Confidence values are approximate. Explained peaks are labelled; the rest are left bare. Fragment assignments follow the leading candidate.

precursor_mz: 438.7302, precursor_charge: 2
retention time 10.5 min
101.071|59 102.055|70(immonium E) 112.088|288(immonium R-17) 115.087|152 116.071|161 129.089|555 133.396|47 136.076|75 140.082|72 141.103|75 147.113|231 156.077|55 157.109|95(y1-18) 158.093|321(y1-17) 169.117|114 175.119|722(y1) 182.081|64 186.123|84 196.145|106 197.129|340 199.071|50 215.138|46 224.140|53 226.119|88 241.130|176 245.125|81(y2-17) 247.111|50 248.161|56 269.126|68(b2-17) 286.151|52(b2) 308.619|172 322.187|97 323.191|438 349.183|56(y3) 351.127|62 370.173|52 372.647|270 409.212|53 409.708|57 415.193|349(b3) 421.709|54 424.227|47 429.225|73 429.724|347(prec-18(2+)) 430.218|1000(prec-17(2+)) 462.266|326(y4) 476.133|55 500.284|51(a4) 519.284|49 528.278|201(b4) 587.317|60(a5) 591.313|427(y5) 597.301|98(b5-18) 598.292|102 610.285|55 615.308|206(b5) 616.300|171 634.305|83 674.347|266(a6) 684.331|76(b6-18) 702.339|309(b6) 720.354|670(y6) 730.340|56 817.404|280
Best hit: REELSSR
Confidence: firm, 99%
Runners-up: none
Mass error: -0.3 ppm; Intensity explained: 55%; Bonds covered: 6 of 6; Protein: Glutamate-rich protein 3 (ERICH3, Q5RHP9); Residues: 1193-1199; Measured neutral mass: 875.446 Da

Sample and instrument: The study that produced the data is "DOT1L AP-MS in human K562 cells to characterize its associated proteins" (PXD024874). Source species: Homo sapiens. Sample conditions: strain: K562; material: nuclear extract; extract: co-immunoprecipitation. Enzymatic digestion was performed using trypsin. Instrument: Q Exactive.